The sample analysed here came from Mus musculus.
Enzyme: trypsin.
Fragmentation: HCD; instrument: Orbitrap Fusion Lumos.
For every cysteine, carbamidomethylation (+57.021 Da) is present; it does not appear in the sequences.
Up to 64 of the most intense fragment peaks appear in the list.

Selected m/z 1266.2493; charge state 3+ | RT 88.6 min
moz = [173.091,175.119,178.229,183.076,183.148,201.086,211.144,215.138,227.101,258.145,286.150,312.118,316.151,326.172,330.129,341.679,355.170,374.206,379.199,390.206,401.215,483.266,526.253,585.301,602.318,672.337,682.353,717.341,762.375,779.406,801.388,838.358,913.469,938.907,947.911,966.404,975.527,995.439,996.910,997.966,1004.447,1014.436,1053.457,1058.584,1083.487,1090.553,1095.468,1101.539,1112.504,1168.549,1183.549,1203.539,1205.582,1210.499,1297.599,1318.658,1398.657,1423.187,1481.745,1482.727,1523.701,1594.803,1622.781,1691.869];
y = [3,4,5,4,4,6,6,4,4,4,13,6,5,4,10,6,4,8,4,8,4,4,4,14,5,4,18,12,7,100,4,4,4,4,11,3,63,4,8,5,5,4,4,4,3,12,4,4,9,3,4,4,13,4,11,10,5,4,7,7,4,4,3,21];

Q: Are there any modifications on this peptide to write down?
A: Yes, this peptide has phosphorylation on S3.

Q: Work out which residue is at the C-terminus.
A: R, arginine.

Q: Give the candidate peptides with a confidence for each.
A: RES[Phospho]KEQQEDSSATSFSDLPLYLDDPVPPPSPER (prob. 98%)

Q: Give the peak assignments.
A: y7 779.41, y9 975.53, y15 1691.87, y6 682.35, y5 585.30, b2 286.15, y11 1205.58, int(PLYLDD) 717.34, y10 1090.55, b17-H3PO4^2+ 947.91, y12 1318.66, b9-H3PO4 1112.50, b17^2+ 996.91, y7^2+ 390.21, int(PLY) 374.21, y13 1481.75, y7-NH3 762.38, int(LP) 211.14, y6^2+ 341.68, b18-H3PO4^2+ 1004.45, int(SDL) 316.15, int(PLYLD) 602.32, y3 401.22, int(DLP) 326.17, y14 1594.80, b3-H3PO4 355.17, int(KE) 258.15, int(PE) 227.10, int(LP-CO) 183.15, y1 175.12, b6 838.36, b4-H3PO4 483.27, int(PPPS) 379.20, int(AT) 173.09, b7 966.40